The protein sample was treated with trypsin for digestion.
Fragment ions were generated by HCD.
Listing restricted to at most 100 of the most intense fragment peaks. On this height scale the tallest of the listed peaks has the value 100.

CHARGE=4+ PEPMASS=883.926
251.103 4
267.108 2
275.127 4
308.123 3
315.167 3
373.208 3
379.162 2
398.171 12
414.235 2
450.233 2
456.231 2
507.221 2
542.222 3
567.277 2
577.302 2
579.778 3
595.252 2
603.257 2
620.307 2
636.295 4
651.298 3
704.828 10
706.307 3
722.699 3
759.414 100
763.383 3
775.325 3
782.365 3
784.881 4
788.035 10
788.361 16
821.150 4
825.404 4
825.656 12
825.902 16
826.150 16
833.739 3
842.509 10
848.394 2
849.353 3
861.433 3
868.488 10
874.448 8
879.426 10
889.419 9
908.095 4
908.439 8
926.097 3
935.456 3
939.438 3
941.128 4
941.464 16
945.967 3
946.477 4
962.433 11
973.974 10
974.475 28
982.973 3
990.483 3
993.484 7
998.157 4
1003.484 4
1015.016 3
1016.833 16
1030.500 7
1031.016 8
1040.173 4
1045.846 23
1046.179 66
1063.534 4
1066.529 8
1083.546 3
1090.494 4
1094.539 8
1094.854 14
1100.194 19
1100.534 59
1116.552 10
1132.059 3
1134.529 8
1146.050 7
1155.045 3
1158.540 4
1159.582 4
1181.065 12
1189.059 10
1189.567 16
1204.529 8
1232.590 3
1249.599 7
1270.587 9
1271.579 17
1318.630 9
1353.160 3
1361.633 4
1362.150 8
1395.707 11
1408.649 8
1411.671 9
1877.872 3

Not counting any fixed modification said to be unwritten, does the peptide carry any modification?
None.

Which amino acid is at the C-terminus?
R = arginine.

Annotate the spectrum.
m/z 308.123: int YSG
m/z 315.167: int SGAV
m/z 379.162: int YSGA
m/z 398.171: b3
m/z 542.222: b5
m/z 595.252: b6-H2O
m/z 636.295: y10 2+
m/z 651.298: b12 2+
m/z 704.828: y11 2+
m/z 759.414: y6
m/z 784.881: b15-H2O 2+
m/z 825.404: y29 4+
m/z 825.656: y29 4+ 13C
m/z 825.902: y29 4+ 13C2
m/z 826.150: y29 4+ 13C3
m/z 874.448: y7
m/z 879.426: precursor-H2O 4+
m/z 908.095: y23 3+
m/z 941.128: y24 3+
m/z 973.974: y16 2+
m/z 1003.484: y8
m/z 1016.833: y27 3+
m/z 1030.500: y17 2+
m/z 1045.846: y28 3+
m/z 1046.179: y28 3+ 13C
m/z 1100.194: y29 3+
m/z 1100.534: y29 3+ 13C
m/z 1116.552: y19 2+
m/z 1134.529: y9
m/z 1181.065: y20 2+
m/z 1249.599: y21 2+
m/z 1271.579: y10
m/z 1353.160: y23-NH3 2+
m/z 1361.633: y23 2+
m/z 1408.649: y11

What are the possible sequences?
SFYSGAVVSHHETALGLPRDHHMEDPSWITR
Probability correct: 99%